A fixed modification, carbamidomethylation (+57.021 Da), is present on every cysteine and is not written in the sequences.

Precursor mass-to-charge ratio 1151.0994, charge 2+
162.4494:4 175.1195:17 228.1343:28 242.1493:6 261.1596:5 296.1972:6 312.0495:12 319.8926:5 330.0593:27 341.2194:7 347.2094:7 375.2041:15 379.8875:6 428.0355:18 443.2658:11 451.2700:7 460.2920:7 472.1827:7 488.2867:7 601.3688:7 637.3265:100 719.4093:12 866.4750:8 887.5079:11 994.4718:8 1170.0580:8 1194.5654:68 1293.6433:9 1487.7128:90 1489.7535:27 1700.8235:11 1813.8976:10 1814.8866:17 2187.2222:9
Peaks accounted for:
ion	m/z
y1 +R	175.1195
y3 +YL	451.2700
y5 +GE	637.3265
y8 +EID	994.4718
y10 +AE	1194.5654
y11 +V	1293.6433
y13 +GH	1487.7128
y15 +NV	1700.8235
y16 +L	1813.8976
b3 +AGV	228.1343
b4 +F	375.2041
b5 +I	488.2867
b6 +L	601.3688
a4	347.2094
a5	460.2920
FI internal	261.1596
ILN internal	341.2194
y16 iso1	1814.8866
Proposed peptide: AGVFILNVGHVAEEIDGEYLR
Match confidence: secure, 99%
Mods: none | Formula: C104H161N27O32 | Calculated mass: 2300.1801 Da | Mass error: +1.8 ppm | Share of listed intensity explained: 71% | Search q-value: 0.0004 | Observed mass: 2300.184 Da

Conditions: Digest: trypsin.